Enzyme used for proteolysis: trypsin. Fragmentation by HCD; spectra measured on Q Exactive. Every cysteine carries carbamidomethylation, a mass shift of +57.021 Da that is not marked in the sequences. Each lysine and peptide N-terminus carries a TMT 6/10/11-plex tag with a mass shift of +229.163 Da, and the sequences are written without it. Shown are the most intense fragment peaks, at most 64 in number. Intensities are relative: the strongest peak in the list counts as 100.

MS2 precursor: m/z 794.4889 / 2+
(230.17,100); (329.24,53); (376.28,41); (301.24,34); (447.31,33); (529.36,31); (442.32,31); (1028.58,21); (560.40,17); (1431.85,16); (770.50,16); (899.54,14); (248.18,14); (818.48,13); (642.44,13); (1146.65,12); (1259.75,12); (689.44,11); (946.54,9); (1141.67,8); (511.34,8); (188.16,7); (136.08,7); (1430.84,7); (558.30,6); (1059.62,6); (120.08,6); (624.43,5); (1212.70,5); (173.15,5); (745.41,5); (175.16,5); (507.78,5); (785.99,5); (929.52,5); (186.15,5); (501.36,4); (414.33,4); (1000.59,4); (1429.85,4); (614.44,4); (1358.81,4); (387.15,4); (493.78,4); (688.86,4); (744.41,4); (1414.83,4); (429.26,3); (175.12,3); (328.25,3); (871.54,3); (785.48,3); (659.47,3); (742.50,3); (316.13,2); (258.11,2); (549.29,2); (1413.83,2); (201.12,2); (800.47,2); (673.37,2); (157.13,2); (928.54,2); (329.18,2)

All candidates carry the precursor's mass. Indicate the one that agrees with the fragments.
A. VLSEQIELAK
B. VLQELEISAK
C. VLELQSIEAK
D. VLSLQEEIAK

Answer: D
Totals of matched b and y ions: 14 for A, 8 for B, 10 for C and 18 for D.

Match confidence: 0.99
Identified fragments: 376.28 -> y1, 447.31 -> y2, 560.40 -> y3, 689.44 -> y4, 818.48 -> y5, 946.54 -> y6, 1059.62 -> y7, 1146.65 -> y8, 1259.75 -> y9, 329.24 -> b1, 442.32 -> b2, 529.36 -> b3, 642.44 -> b4, 770.50 -> b5, 899.54 -> b6, 1028.58 -> b7, 1141.67 -> b8, 1212.70 -> b9, 800.47 -> y5-H2O, 928.54 -> y6-H2O, 929.52 -> y6-NH3, 511.34 -> b3-H2O, 624.43 -> b4-H2O, 301.24 -> a1, 414.33 -> a2, 501.36 -> a3, 614.44 -> a4, 742.50 -> a5, 871.54 -> a6, 1000.59 -> a7, 785.48 -> precursor-H2O^2, 201.12 -> internal LS, 258.11 -> internal QE, 329.18 -> internal SLQ, 387.15 -> internal QEE, 230.17 -> tag ion, 785.99 -> precursor-H2O^2+i